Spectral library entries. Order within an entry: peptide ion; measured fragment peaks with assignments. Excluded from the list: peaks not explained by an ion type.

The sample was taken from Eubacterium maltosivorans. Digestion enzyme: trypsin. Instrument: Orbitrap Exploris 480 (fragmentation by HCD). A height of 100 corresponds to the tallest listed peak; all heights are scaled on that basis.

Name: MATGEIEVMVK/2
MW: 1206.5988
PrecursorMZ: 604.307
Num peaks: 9
104.053 79 immonium M
129.102 30 y1-H2O
175.090 99 a2
203.085 54 b2
476.285 29 y4
718.411 42 y6
904.475 63 y8
1005.523 100 y9
1076.553 38 y10
Confidence in the match: confident